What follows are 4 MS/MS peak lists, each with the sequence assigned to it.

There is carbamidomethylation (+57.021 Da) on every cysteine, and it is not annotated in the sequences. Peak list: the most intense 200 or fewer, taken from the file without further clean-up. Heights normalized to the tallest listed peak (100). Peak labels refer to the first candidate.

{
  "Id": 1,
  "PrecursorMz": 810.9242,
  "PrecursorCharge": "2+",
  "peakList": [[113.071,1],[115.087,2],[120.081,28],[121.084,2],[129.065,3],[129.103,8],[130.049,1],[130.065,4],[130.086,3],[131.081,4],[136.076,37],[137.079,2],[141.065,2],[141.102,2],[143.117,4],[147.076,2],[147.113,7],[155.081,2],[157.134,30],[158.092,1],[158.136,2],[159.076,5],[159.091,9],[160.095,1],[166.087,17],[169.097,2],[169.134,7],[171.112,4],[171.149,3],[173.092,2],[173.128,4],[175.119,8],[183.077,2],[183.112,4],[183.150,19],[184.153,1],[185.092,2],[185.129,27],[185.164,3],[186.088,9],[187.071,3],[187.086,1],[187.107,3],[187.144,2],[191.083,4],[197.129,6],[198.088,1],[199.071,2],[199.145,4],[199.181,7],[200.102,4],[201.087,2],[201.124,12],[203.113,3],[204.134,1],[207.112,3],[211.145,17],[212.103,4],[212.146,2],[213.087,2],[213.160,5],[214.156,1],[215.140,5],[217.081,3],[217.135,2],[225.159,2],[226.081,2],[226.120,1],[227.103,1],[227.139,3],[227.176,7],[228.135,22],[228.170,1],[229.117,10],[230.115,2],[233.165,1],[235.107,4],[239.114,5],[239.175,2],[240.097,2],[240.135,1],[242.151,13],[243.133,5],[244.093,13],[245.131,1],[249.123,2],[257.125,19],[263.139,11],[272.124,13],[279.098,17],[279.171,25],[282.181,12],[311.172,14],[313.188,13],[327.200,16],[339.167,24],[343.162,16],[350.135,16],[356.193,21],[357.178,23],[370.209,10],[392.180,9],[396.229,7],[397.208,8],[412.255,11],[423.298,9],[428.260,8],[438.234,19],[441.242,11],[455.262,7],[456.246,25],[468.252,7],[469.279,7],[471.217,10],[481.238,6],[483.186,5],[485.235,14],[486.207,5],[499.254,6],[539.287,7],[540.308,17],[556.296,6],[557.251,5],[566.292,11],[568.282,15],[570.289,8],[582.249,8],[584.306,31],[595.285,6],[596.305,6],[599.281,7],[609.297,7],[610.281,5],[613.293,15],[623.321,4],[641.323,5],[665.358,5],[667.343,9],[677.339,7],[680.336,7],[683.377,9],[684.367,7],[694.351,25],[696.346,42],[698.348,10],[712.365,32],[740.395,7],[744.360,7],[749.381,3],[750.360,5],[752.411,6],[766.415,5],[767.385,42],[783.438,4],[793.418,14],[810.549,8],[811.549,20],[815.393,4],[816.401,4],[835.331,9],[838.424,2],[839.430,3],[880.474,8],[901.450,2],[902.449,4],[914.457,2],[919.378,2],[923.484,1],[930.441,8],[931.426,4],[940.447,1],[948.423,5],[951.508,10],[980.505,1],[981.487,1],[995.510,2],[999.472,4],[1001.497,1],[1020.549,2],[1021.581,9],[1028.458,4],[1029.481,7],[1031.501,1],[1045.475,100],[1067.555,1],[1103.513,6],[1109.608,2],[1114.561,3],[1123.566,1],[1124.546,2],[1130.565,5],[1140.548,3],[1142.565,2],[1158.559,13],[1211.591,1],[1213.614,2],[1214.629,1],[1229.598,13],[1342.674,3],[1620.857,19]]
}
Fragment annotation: 166.087 is y1 +F; 279.171 is y2 +L; 185.129 is b2 +AI; 282.181 is b3 +P; 752.411 is b8; 880.474 is b9 +Q; 951.508 is b10 +A; 1114.561 is b11 +Y; 1229.598 is b12 +D; 1342.674 is b13 +L; 1211.591 is b12-18; 157.134 is a2; 120.081 is imm. F; 136.076 is imm. Y; 159.091 is imm. W; 121.084 is imm. F M+1; 137.079 is imm. Y M+1; 158.136 is a2 M+1; 160.095 is imm. W M+1
Match: AIPIGGGWQAYDLLF
Conf.: 0.99
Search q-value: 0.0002 | Order not fixed by the main ion series: A1-I2, I4-W8

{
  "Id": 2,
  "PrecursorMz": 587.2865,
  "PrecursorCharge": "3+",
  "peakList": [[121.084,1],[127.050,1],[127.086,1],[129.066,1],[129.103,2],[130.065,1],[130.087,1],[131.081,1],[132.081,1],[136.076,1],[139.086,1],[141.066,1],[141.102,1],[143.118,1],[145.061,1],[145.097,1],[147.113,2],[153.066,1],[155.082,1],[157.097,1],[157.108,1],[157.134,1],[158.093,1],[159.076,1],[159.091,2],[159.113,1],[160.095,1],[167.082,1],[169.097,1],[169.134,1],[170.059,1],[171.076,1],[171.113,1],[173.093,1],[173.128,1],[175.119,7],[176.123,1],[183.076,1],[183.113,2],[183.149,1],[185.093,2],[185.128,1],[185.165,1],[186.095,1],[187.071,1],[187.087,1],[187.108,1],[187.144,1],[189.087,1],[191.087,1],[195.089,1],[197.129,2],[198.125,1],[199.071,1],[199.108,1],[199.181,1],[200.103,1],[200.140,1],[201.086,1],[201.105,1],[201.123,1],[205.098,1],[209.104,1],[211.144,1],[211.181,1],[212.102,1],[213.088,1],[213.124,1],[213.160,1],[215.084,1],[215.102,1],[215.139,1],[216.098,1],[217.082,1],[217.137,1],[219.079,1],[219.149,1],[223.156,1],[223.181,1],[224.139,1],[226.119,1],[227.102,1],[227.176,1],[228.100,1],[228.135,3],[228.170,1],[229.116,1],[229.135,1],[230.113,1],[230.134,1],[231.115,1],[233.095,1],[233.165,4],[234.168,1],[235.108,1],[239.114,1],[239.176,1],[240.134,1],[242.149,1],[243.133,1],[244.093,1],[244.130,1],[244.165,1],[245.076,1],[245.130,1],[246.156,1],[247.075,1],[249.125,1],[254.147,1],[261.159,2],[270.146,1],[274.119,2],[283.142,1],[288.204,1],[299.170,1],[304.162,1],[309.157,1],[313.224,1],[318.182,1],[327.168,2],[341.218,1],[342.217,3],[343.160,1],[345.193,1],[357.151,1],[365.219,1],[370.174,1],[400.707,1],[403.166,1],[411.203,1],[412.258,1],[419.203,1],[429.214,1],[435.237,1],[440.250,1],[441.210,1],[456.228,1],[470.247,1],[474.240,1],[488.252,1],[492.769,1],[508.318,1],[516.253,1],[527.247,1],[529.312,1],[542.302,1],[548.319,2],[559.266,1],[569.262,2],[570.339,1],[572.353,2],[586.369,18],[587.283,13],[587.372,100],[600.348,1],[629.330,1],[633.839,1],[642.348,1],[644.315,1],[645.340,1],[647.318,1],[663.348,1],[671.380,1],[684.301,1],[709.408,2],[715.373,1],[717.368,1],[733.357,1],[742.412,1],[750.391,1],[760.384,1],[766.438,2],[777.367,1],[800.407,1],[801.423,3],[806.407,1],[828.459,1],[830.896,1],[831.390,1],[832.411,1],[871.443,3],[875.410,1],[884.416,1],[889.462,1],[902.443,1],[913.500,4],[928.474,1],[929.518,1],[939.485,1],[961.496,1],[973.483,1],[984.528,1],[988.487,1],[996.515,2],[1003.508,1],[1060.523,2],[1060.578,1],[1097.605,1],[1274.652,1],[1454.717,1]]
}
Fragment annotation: 175.119 is y1 +R; 435.237 is y3 +PY; 548.319 is y4 +L; 663.348 is y5 +D; 800.407 is y6 +H; 400.707 is y6^2; 871.443 is y7 +A; 984.528 is y8 +L; 492.769 is y8^2; 1097.605 is y9 +L; 642.348 is y10^2 +W; 750.391 is y12^2 +SE; 157.108 is y1-18; 158.093 is y1-17; 645.340 is y5-18; 633.839 is y10-17^2; 233.095 is a2; 136.076 is imm. Y; 159.091 is imm. W; 160.095 is imm. W M+1; 176.123 is y1 M+1
Match: EMSEWLLAHDLPYR
Conf.: 0.98
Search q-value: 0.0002 | Order not fixed by the main ion series: E1-M2, S3-E4, P12-Y13

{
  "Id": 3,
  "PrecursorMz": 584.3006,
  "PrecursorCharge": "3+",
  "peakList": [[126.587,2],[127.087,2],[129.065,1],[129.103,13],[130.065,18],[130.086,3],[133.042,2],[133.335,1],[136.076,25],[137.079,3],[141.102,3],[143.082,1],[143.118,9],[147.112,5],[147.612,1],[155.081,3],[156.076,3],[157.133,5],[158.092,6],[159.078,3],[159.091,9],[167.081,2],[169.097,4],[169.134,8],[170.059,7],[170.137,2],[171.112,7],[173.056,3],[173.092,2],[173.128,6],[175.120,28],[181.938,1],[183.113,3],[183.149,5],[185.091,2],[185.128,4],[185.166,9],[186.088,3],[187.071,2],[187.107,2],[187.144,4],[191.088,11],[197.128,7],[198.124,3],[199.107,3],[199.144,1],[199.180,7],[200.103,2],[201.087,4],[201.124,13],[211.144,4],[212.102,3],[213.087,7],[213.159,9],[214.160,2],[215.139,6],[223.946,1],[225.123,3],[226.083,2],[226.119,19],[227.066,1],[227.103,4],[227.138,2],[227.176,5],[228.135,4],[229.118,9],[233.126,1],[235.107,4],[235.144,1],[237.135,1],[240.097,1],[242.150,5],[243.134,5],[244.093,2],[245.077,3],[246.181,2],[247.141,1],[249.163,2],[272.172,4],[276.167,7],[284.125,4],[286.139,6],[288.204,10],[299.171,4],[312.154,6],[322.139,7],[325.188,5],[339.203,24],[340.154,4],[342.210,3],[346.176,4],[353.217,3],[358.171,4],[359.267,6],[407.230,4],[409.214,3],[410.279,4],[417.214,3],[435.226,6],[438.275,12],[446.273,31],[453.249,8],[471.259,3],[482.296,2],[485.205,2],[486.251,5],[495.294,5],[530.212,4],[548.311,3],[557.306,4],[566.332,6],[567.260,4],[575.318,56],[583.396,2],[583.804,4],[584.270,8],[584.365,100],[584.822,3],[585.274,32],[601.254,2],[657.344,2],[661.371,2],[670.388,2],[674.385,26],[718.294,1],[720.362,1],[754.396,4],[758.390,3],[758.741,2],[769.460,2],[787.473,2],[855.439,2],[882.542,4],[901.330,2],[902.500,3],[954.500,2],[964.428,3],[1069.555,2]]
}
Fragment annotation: 175.120 is y1 +R; 276.167 is y2 +T; 446.273 is y4 +GI; 575.318 is y5 +E; 674.385 is y6 +V; 787.473 is y7 +L; 902.500 is y8 +D; 201.124 is b2 +LS; 435.226 is b4 +YA; 548.311 is b5 +L; 720.362 is b7 +GD; 964.428 is b9 +ED; 158.092 is y1-17; 557.306 is y5-18; 769.460 is y7-18; 183.113 is b2-18; 346.176 is b3-18; 417.214 is b4-18; 173.128 is a2; 407.230 is a4; 242.150 is internal-ALG; 286.139 is internal-LGD; 322.139 is internal-SYA; 136.076 is imm. Y; 137.079 is imm. Y M+1
Match: LSYALGDEDLVEGITR
Conf.: 0.99
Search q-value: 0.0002 | Order not fixed by the main ion series: L1-S2, Y3-A4, G6-D7, G13-I14

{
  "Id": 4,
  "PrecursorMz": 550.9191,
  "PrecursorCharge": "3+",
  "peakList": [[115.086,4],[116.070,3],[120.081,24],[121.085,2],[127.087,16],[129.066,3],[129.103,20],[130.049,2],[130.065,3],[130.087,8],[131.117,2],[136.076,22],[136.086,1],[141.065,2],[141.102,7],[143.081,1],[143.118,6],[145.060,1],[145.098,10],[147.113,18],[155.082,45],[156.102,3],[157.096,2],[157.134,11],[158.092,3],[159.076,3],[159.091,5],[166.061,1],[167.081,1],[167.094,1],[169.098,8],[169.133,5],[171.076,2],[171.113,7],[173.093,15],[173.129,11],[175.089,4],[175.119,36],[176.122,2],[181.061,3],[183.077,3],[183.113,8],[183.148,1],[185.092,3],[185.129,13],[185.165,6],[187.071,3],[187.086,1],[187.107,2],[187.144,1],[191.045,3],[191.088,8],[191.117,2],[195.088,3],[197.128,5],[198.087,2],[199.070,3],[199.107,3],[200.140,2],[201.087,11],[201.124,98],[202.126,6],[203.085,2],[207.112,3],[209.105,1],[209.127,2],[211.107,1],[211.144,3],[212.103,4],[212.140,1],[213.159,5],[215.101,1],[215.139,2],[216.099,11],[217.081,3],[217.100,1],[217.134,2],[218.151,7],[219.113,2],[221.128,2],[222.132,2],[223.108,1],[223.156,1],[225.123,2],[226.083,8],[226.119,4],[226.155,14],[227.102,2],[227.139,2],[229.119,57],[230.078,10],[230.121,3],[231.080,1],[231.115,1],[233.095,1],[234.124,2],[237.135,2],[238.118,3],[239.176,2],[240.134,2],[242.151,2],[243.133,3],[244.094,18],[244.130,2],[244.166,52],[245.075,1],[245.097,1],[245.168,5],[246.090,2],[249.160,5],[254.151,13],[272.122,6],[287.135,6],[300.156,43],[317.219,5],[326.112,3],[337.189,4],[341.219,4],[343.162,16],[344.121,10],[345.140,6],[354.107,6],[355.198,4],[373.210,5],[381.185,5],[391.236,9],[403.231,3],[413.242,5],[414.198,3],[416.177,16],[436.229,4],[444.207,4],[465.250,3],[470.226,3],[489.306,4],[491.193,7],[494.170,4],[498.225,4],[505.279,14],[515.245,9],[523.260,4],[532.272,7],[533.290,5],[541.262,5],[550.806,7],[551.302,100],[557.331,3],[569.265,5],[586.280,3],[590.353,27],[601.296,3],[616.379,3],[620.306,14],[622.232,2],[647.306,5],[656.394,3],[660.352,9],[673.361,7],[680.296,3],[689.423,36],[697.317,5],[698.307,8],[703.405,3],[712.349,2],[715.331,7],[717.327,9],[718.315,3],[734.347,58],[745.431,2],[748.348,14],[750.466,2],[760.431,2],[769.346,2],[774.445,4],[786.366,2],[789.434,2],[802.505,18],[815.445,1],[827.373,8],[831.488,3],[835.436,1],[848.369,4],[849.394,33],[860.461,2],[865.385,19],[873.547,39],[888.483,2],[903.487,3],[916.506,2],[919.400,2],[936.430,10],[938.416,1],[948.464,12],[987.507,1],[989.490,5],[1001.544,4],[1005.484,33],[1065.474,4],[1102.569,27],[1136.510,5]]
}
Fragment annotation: 147.113 is y1 +K; 244.166 is y2 +P; 391.236 is y3 +F; 505.279 is y4 +N; 620.306 is y5 +D; 734.347 is y6 +N; 865.385 is y7 +M; 936.430 is y8 +A; 1065.474 is y9 +E; 1136.510 is y10 +A; 173.093 is b2 +AT; 287.135 is b3 +N; 416.177 is b4 +E; 515.245 is b5 +V; 586.280 is b6 +A; 715.331 is b7 +E; 786.366 is b8 +A; 129.103 is y1-18; 130.087 is y1-17; 226.155 is y2-18; 227.139 is y2-17; 717.327 is y6-17; 848.369 is y7-17; 919.400 is y8-17; 155.082 is b2-18; 498.225 is b5-17; 569.265 is b6-17; 697.317 is b7-18; 698.307 is b7-17; 769.346 is b8-17; 145.098 is a2; 272.122 is internal-AEA; 300.156 is internal-EVA; 343.162 is internal-NEV; 344.121 is internal-NDN; 345.140 is internal-TNE; 414.198 is internal-NEVA; 444.207 is internal-TNEV; 491.193 is internal-NDNF; 120.081 is imm. F; 121.085 is imm. F M+1; 245.168 is y2 M+1
Match: ATNEVAEAMNDNFPK
Conf.: 0.99
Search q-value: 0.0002 | Order not fixed by the main ion series: A1-T2

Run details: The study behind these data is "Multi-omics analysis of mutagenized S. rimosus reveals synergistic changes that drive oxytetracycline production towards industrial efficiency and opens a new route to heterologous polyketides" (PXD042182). Sampled organism(s): Streptomyces rimosus subsp. rimosus. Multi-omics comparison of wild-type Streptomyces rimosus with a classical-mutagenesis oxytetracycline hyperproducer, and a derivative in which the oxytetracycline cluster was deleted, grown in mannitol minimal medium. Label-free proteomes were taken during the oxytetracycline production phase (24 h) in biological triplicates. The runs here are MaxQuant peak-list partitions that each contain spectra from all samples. The peptides result from digestion with trypsin. Analysis was carried out on Q Exactive HF. Processing: isotope clusters collapsed and converted to charge 1; other peaks left as measured.